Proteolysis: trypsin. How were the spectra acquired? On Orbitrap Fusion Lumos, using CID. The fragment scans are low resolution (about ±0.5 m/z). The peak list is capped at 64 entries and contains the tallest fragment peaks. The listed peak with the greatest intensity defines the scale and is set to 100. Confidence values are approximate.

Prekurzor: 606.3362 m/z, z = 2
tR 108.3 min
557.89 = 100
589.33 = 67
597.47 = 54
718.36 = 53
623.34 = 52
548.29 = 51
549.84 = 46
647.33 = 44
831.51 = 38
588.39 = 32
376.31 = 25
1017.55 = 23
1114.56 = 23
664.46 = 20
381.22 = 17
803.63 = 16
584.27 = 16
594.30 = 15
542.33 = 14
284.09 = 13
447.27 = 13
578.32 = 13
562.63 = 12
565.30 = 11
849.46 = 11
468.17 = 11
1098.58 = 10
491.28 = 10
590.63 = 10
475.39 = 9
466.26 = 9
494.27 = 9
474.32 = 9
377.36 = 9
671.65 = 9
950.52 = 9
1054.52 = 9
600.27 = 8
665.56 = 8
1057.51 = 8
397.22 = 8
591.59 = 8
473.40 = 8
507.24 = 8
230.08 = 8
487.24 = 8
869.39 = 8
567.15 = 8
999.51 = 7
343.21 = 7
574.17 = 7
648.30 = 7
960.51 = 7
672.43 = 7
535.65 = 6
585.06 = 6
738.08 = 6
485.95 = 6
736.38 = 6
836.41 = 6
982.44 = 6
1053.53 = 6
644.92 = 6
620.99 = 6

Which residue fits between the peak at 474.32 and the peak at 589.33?
It works out to 115.01, which fits aspartate (D) (residue mass 115.03).

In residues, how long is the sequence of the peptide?
8 residues long.

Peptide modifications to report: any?
Yes. On the peptide: a TMT 6/10/11-plex tag on the N-terminus.

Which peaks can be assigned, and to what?
m/z 623.34: y_5
m/z 869.39: y_7 +MD
m/z 343.21: b_1 +[+229.1629]-L
m/z 474.32: b_2 +M
m/z 589.33: b_3 +D
m/z 736.38: b_4 +F
m/z 849.46: b_5 +L
m/z 950.52: b_6 +T
m/z 718.36: b_4-18
m/z 831.51: b_5-18
m/z 597.47: p-18^2

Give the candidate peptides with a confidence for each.
* [+229.1629]-LMDFLTSR (confidence 99%)

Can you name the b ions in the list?
b1, b2, b3, b4, b5 and b6.